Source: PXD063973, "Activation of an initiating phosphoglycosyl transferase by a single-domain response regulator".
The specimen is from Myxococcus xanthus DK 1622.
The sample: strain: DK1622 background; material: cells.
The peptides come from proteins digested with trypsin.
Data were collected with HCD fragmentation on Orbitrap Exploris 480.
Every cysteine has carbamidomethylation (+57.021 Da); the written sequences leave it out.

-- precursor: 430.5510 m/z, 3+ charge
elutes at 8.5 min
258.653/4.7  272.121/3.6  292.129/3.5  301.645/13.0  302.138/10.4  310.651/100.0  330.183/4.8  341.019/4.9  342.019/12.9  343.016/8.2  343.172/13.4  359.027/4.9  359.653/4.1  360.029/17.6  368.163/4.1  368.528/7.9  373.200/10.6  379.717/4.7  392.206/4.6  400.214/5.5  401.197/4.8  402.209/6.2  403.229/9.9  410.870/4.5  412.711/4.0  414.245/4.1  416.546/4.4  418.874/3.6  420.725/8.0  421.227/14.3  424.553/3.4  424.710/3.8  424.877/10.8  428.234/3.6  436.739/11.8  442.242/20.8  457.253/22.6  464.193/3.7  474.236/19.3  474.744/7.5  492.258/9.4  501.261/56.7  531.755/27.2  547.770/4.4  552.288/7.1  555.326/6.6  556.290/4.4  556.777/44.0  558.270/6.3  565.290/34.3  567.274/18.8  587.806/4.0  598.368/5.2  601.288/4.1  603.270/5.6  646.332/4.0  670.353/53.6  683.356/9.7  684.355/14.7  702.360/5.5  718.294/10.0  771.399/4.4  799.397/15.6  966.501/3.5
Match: ARDVLDECRR, 0.98
Mods: only the fixed ones
Monoisotopic mass: 1288.6306 Da
Error: +0.4 ppm
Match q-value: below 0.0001
Source protein: Helicase HerA central domain-containing protein (MXAN_1591, Q1DBY0)
Residues: 377-386
Neutral mass: 1288.631 Da
Residues the ladder does not order: A1-R2, C8-R9
Fragment assignments: y4-18^2+ at 301.645, y4-17^2+ at 302.138, y4^2+ at 310.651, b3 at 343.172, y5-17^2+ at 359.653, y5^2+ at 368.163, a4 at 414.245, parent-18^3+ at 424.553, y6^2+ at 424.710, parent-17^3+ at 424.877, b4 at 442.242, y7^2+ at 474.236, y8^2+ at 531.755, b5 at 555.326, b9^2+ at 558.270, y9-17^2+ at 601.288, y4-17 at 603.270, b6 at 670.353, y5-17 at 718.294, a7 at 771.399, b7 at 799.397